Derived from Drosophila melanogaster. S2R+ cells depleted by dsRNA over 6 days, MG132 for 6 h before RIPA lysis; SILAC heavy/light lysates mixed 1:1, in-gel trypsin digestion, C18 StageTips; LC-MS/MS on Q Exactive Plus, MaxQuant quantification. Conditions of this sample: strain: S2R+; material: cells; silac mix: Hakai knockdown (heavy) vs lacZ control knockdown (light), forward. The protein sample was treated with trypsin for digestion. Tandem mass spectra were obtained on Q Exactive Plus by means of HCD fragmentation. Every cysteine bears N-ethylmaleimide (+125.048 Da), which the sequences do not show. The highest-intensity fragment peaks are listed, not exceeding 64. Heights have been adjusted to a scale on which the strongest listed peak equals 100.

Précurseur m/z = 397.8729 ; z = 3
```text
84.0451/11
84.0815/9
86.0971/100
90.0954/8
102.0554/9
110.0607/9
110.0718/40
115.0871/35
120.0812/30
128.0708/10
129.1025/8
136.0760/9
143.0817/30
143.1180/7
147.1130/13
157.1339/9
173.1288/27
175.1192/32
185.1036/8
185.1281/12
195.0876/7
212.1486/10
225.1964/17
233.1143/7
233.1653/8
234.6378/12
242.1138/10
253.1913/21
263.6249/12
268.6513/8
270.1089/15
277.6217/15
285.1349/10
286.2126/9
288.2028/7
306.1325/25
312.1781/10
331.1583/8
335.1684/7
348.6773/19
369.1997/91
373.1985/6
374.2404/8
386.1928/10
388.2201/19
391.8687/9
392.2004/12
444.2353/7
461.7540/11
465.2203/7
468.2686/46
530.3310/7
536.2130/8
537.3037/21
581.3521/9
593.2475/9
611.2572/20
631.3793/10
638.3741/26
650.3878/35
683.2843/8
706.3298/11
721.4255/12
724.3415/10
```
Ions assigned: 84.0451 (imm. E-H2O), 86.0971 (imm. L/I), 102.0554 (imm. E), 110.0718 (imm. H), 120.0812 (imm. F), 128.0708 (a1), 175.1192 (y1), 185.1036 (y3(2+)), 195.0876 (int HG), 234.6378 (y4(2+)), 242.1138 (a2), 270.1089 (b2), 277.6217 (b4(2+)), 285.1349 (int FH), 306.1325 (b5(2+)), 312.1781 (y2), 369.1997 (y3), 388.2201 (y7(2+)), 391.8687 (precursor-H2O(3+)), 392.2004 (precursor-NH3(3+)), 461.7540 (y8(2+)), 468.2686 (y4), 581.3521 (y5), 593.2475 (b5-H2O), 611.2572 (b5), 638.3741 (y6), 706.3298 (b6-H2O), 724.3415 (b6)
Sequence: [Delta:H(2)C(2)]-ENFHGLVGHR
How sure: good
Could also be: nothing close
Calculated mass: 1190.5945 Da
Precursor mass error: +2.0 ppm
Explained intensity: 58%
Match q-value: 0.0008
Order not shown by the fragments: E1-N2